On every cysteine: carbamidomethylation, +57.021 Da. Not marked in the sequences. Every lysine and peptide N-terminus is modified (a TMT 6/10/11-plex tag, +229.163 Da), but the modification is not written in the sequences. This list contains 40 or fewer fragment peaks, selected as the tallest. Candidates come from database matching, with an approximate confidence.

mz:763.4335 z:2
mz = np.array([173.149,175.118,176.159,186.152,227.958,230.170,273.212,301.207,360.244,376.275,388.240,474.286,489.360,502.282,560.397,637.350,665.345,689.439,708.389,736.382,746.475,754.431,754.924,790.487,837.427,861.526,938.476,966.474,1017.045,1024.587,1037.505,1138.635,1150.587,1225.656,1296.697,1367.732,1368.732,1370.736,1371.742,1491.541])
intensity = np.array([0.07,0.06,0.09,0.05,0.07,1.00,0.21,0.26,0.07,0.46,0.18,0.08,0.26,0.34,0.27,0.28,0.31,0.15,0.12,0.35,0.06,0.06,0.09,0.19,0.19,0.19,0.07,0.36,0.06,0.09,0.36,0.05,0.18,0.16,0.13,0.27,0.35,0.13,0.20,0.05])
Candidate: ASNYATEALK (confidence 99%)
Formula: C62[13C]8H114N14[15N]2O21 | Precursor error: -1.9 ppm | Explained intensity: 80% | Backbone bonds with an ion: 9 of 9 | Protein's organism: Drosophila melanogaster | Precursor neutral mass: 1524.852 Da
Matched peaks: y1 (376.275), y2 (489.360), y3 (560.397), y4 (689.439), y5 (790.487), y6 (861.526), y7 (1024.587), y8 (1138.635), y9 (1225.656), b1 (301.207), b2 (388.240), b3 (502.282), b4 (665.345), b5 (736.382), b6 (837.427), b7 (966.474), b8 (1037.505), b9 (1150.587), a1 (273.212), a2 (360.244), a3 (474.286), a4 (637.350), a5 (708.389), a7 (938.476), prec-H2O 2+ (754.431), prec-NH3 2+ (754.924), cleaved tag (230.170)

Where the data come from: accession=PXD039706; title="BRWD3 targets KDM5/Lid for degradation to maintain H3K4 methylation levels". In terms of species, the sample is from Drosophila melanogaster. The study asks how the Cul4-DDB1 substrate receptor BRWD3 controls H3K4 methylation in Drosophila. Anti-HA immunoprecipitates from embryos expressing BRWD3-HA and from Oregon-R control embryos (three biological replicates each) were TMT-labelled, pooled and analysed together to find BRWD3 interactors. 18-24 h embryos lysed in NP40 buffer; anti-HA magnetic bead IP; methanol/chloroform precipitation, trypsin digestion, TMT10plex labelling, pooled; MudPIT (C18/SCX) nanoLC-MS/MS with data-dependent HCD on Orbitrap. Experimental condition: material: embryos; time: 18-24 h after egg laying; extract: anti-HA immunoprecipitation; mixed conditions: BRWD3-HA IP and Oregon-R control IP, 3 replicates each. The sample was digested using trypsin. MS2 spectra: HCD, acquired on Orbitrap Fusion.